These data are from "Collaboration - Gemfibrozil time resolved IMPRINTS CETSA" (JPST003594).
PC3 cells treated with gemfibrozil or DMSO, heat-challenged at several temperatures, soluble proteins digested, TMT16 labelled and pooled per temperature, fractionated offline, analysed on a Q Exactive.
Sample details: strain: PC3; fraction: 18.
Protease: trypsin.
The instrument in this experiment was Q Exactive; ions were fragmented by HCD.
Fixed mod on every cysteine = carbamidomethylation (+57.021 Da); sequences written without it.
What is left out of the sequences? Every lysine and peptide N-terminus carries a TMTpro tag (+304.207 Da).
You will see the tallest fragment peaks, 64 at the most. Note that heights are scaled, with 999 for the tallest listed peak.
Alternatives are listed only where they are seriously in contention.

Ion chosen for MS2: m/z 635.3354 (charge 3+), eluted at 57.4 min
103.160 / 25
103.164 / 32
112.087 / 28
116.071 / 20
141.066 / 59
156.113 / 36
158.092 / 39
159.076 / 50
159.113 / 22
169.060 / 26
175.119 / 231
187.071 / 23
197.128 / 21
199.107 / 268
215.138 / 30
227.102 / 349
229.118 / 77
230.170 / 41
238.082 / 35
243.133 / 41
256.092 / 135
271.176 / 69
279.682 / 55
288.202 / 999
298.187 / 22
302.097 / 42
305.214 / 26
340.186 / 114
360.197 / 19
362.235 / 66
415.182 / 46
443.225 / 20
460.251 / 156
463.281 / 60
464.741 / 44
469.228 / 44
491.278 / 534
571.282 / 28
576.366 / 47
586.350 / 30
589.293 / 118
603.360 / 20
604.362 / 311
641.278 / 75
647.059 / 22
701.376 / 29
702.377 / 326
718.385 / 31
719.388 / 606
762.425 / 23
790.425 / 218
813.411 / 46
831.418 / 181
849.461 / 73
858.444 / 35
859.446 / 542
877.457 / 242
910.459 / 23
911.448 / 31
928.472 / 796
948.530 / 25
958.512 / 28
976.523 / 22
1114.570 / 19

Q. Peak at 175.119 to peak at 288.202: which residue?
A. Peak-to-peak difference 113.083; matches leucine or isoleucine (L/I), residue mass 113.084.

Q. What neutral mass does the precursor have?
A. The m/z less the proton mass (1.00728), all multiplied by 3, is 1902.984 Da.

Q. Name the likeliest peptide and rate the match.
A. GEIDASVPELEGDLR, probability 99%

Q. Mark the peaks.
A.
| m/z | ion |
|---|---|
| 112.09 | Imm-R-17 |
| 141.07 | int. AS-18 |
| 158.09 | y1-17 |
| 159.08 | int. AS |
| 175.12 | y1 |
| 187.07 | int. DA |
| 197.13 | int. VP |
| 199.11 | int. PE-28 |
| 215.14 | int. EI-28 |
| 227.10 | int. PE |
| 229.12 | int. ID |
| 243.13 | int. EI |
| 271.18 | y2-17 |
| 288.20 | y2 |
| 302.10 | int. EGD |
| 305.21 | tag ion |
| 340.19 | int. PEL |
| 362.24 | b1 |
| 415.18 | int. LEGD |
| 443.23 | y4-17 |
| 460.25 | y4 |
| 463.28 | a2 |
| 464.74 | y8(2+) |
| 469.23 | int. PELE |
| 491.28 | b2 |
| 571.28 | y5-18 |
| 576.37 | a3 |
| 586.35 | b3-18 |
| 589.29 | y5 |
| 604.36 | b3 |
| 641.28 | int. PELEGD |
| 701.38 | b4-18 |
| 702.38 | y6 |
| 719.39 | b4 |
| 762.43 | a5 |
| 790.43 | b5 |
| 813.41 | y7-18 |
| 831.42 | y7 |
| 849.46 | a6 |
| 859.45 | b6-18 |
| 877.46 | b6 |
| 910.46 | y8-18 |
| 911.45 | y8-17 |
| 928.47 | y8 |
| 948.53 | a7 |
| 958.51 | b7-18 |
| 976.52 | b7 |
| 1114.57 | y10 |

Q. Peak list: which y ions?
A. y1, y2, y4, y5, y6, y7, y8 and y10.

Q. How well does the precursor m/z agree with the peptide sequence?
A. The m/z calculates to 635.3359, so the error is -0.8 ppm.